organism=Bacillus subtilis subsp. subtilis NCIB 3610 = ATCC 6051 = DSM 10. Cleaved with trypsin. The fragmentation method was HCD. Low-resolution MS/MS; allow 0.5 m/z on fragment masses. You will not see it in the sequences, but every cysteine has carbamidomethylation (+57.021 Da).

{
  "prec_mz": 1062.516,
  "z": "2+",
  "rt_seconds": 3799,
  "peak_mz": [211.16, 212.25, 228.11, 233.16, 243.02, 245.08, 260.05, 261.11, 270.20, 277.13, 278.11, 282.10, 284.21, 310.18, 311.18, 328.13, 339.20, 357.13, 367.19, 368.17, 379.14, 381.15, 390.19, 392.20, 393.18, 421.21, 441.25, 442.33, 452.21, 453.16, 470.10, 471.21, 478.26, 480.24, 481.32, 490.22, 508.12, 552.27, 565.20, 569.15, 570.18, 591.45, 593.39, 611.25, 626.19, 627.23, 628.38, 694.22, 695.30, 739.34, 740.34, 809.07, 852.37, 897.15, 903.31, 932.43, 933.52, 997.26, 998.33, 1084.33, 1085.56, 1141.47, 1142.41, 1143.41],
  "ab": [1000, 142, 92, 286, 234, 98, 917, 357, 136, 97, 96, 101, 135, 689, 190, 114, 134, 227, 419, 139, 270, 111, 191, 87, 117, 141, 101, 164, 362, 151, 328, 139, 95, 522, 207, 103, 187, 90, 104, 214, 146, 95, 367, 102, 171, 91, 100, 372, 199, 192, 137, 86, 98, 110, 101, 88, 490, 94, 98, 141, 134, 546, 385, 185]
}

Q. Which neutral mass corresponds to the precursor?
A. First m/z − 1.00728, then × 2: 2123.017 Da.

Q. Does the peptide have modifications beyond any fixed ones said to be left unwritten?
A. No, none.

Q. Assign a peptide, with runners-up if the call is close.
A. MQPLVGIIMGSTSDWETMK (prob. 99%)

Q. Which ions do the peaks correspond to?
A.
m/z 278.11: y2
m/z 379.14: y3
m/z 508.12: y4
m/z 694.22: y5
m/z 997.26: y8
m/z 1084.33: y9
m/z 1141.47: y10
m/z 260.05: b2
m/z 357.13: b3
m/z 470.10: b4
m/z 569.15: b5
m/z 626.19: b6
m/z 739.34: b7
m/z 852.37: b8
m/z 243.02: b2-NH3
m/z 452.21: b4-H2O
m/z 552.27: b5-NH3
m/z 471.21: b4+i
m/z 627.23: b6+i
m/z 695.30: y5+i
m/z 1142.41: y10+i

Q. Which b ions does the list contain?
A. b2, b3, b4, b5, b6, b7 and b8.

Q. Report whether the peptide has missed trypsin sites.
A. There are none.

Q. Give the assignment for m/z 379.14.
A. m/z 379.14 is labelled y3, which refers to the last 3 residues (TMK), charge 1+.

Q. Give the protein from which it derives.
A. N5-carboxyaminoimidazole ribonucleotide mutase (purE, P12044), residues 1 to 19.